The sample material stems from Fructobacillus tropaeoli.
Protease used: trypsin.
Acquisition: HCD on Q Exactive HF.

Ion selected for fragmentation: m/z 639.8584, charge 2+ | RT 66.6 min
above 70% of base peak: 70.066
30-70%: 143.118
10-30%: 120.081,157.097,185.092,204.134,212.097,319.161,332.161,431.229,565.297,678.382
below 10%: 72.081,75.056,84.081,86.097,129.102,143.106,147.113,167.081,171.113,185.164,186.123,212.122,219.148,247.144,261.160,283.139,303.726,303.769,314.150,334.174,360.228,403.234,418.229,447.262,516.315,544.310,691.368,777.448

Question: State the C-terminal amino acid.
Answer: Residue: lysine (K).

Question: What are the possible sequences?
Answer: GIPSFVLFVDGK
Posterior probability: 99%

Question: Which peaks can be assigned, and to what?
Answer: 147.113 (y1 +K), 204.134 (y2 +G), 319.161 (y3 +D), 418.229 (y4 +V), 565.297 (y5 +F), 678.382 (y6 +L), 777.448 (y7 +V), 171.113 (b2 +GI), 129.102 (y1-H2O), 186.123 (y2-H2O), 143.118 (a2), 157.097 (internal PS-CO), 167.081 (internal PS-H2O), 185.092 (internal PS), 219.148 (internal FV-CO), 247.144 (internal FV), 261.160 (internal LF), 314.150 (internal PSF-H2O), 332.161 (internal PSF), 334.174 (internal SFV), 360.228 (internal FVL), 431.229 (internal PSFV), 447.262 (internal SFVL), 544.310 (internal PSFVL), 70.066 (immonium P), 72.081 (immonium V), 84.081 (immonium K-NH3), 86.097 (immonium L/I), 120.081 (immonium F)

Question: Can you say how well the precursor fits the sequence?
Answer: Referenced to the computed m/z of 639.8583, the error is +0.2 ppm.

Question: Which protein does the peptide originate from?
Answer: Thiol-disulfide isomerase or thioredoxin (TrxA) (R53137_KAKDMLNK_00766, A0ABN9YR86), residues 73 to 84 (shared; other genes: 1).

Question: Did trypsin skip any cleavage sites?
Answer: None were missed.